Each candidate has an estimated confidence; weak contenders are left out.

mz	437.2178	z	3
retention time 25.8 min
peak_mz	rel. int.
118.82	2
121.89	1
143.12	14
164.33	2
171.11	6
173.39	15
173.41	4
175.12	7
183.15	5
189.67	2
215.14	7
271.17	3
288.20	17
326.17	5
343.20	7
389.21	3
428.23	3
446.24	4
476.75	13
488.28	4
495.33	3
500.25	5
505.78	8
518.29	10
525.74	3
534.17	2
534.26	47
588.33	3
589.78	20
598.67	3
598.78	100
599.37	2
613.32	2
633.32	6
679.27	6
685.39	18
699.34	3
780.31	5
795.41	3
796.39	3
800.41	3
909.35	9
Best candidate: IEDRYDTELR - 0.99
Monoisotopic mass: 1308.6310 Da | Error: +0.4 ppm | Matched intensity: 59% | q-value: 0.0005 | Source protein: Hydrolase (FEAC_13250, A0A0D8FVL9) | Location: 223-232 | Organism: Ferrimicrobium acidiphilum | Neutral mass: 1308.632 Da
Explained peaks: y1+ at 175.12 | a2+ at 215.14 | y2-NH3+ at 271.17 | y2+ at 288.20 | y7++ at 476.75 | y4+ at 518.29 | y8++ at 534.26 | y9-H2O++ at 589.78 | y9++ at 598.78 | y5+ at 633.32

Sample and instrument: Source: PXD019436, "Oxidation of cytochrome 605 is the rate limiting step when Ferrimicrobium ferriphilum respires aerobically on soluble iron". Sample origin: Ferrimicrobium acidiphilum DSM 19497. Experimental condition: run type: fraction series; strain: DSM 19497; material: cells; fraction: basic reverse phase fraction 02. Enzyme used for proteolysis: trypsin. Mass spectrometer: Orbitrap Fusion. Fragmentation method: HCD.